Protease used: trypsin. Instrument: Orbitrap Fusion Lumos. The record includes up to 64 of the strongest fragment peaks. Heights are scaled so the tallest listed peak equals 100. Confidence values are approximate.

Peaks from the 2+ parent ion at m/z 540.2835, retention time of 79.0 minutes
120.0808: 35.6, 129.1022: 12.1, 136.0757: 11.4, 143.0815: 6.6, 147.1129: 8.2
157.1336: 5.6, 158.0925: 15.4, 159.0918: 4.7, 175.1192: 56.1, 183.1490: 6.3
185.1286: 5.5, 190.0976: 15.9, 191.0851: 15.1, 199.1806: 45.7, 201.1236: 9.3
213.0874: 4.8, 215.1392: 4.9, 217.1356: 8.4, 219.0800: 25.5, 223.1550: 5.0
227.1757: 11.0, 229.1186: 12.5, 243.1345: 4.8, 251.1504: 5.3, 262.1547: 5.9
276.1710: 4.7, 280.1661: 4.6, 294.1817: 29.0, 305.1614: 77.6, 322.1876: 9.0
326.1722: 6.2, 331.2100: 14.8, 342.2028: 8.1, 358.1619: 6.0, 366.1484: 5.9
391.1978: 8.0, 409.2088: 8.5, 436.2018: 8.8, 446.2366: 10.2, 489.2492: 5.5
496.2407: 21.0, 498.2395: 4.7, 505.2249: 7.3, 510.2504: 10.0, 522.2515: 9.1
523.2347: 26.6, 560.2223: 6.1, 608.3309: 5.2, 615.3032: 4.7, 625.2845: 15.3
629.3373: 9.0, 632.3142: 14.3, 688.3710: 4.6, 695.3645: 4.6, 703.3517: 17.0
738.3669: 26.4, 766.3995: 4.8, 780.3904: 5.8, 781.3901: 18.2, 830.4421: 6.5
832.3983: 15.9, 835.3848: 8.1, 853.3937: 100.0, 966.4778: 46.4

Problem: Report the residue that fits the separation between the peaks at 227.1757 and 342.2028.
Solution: The gap amounts to 115.0271; the matching residue is aspartate (D) at residue mass 115.0269.

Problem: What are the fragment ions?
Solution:
- y1, 147.1129
- y2, 294.1817
- y3, 409.2088
- y4, 496.2407
- y5, 625.2845
- y6, 738.3669
- y7, 853.3937
- y8, 966.4778
- b2, 227.1757
- b3, 342.2028
- y1-H2O, 129.1022
- y2-H2O, 276.1710
- y3-H2O, 391.1978
- y7-H2O, 835.3848
- a2, 199.1806
- DLE internal, 358.1619
- Imm-F, 120.0808

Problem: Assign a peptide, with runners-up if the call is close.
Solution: ILDLESDFK
Reliability: 0.99

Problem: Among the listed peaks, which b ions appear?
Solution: b2 and b3.